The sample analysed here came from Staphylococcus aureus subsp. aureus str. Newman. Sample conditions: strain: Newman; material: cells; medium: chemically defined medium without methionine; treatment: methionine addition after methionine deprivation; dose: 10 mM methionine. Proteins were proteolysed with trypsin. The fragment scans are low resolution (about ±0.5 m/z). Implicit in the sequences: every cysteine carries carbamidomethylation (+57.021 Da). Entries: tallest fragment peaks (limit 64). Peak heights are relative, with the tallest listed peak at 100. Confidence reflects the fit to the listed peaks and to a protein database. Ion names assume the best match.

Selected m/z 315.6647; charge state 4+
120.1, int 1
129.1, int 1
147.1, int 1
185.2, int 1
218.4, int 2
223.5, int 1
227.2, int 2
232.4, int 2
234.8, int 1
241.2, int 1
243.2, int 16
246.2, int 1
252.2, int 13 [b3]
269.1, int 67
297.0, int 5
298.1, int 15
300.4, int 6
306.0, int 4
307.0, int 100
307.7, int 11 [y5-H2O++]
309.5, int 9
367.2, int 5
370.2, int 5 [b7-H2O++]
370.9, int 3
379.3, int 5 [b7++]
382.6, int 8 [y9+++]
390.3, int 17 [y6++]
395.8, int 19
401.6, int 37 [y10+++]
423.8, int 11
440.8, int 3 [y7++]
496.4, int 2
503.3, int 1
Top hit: GGHQTFEEKVK (99%)
Theoretical neutral mass: 1258.6306 Da; Precursor error: -0.7 ppm; Matched intensity: 26%; Bonds covered: 6 of 10; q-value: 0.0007; Organism: Staphylococcus aureus; Observed mass: 1258.630 Da; Stretches of unproven order: F6-E7, E8-K11